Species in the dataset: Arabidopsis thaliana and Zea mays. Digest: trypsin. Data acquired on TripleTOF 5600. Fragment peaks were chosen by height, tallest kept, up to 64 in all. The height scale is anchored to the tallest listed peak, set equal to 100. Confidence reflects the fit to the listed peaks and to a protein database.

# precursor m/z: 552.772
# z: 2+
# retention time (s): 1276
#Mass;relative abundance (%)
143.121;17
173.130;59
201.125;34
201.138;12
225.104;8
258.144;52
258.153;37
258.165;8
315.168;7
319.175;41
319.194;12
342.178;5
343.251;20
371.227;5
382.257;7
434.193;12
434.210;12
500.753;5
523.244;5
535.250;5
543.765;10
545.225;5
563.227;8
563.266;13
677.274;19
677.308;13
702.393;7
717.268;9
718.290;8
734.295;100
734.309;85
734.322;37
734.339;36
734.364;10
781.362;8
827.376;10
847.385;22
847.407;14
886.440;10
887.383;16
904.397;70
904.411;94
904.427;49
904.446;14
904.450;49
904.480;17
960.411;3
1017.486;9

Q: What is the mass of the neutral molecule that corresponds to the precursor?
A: Using (m/z − 1.00728) × 2, the mass is 1103.529 Da.

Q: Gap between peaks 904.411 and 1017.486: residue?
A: Observed 113.075, residue mass 113.084, matched to leucine or isoleucine (L/I).

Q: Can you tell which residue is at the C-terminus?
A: R, that is, arginine.

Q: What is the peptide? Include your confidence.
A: {"SLGLGNEDGSR": 0.99}

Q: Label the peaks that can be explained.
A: 319.18 (y3) | 434.19 (y4) | 563.23 (y5) | 677.27 (y6) | 734.31 (y7) | 847.39 (y8) | 904.41 (y9) | 1017.49 (y10) | 201.13 (b2) | 258.14 (b3) | 371.23 (b4) | 545.23 (y5-H2O) | 717.27 (y7-NH3) | 887.38 (y9-NH3) | 500.75 (y10-NH3++) | 173.13 (a2) | 543.77 (precursor-H2O++) | 342.18 (internal GLGN)